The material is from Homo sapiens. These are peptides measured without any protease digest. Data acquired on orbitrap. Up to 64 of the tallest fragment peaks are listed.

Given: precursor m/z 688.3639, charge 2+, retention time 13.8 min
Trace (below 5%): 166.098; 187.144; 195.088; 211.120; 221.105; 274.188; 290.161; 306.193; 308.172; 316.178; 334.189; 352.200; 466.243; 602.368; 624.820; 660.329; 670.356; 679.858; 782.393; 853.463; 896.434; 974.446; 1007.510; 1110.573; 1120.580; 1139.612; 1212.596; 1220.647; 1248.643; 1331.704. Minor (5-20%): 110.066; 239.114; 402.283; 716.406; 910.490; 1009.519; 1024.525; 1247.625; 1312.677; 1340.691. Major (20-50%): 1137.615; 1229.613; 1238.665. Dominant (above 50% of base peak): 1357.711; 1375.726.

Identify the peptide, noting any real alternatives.
HTINGHNAEVRK (0.99)

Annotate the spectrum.
a2 at 211.120 | b2-H2O at 221.105 | b2 at 239.114 | b3-H2O at 334.189 | b3 at 352.200 | y3 at 402.283 | b4 at 466.243 | y5 at 602.368 | b6 at 660.329 | parent-NH3^2+ at 679.858 | y6 at 716.406 | y7 at 853.463 | y8 at 910.490 | b9 at 974.446 | y9-NH3 at 1007.510 | y9 at 1024.525 | y10-NH3 at 1120.580 | y10 at 1137.615 | b11-NH3 at 1212.596 | y11-H2O at 1220.647 | b11 at 1229.613 | y11 at 1238.665 | parent at 1375.726

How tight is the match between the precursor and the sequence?
The calculated m/z equals 688.3631; accordingly, the error equals +1.2 ppm.

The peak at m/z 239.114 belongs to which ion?
The ion b2 gives the peak at m/z 239.114; it corresponds to the first 2 residues (HT), charge 1+.

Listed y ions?
y3, y5, y6, y7, y8, y9, y10 and y11.

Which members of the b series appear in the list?
b2, b3, b4, b6, b9 and b11.